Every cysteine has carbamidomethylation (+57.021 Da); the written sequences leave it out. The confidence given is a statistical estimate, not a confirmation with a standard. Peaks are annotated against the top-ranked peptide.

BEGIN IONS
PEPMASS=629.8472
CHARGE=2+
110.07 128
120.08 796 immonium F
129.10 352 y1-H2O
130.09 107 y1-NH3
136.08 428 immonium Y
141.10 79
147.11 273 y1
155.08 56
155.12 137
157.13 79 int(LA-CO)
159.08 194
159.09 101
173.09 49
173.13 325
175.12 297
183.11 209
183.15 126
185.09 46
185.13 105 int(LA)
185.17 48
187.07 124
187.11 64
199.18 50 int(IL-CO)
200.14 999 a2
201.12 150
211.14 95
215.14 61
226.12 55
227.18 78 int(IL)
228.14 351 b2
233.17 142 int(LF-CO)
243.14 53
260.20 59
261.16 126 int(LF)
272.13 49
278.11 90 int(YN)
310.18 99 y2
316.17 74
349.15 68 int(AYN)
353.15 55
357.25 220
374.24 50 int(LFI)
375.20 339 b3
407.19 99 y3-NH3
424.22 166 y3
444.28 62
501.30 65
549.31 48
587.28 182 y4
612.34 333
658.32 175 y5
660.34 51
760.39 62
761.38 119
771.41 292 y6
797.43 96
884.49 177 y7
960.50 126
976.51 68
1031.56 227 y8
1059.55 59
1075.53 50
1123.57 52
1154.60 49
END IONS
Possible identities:
  NLFILAYNYK [99%]
Modified residues: none | Formula: C62H91N13O15 | Calculated monoisotopic mass: 1257.6758 Da | Explained intensity: 59% | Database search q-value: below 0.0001 | Protein's organism: Homo sapiens | Neutral mass: 1257.680 Da

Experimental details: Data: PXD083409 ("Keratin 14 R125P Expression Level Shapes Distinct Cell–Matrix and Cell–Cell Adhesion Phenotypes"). The biological source of the sample is Homo sapiens. Digestion enzyme: trypsin. Measurements were performed with Q Exactive HF as the instrument.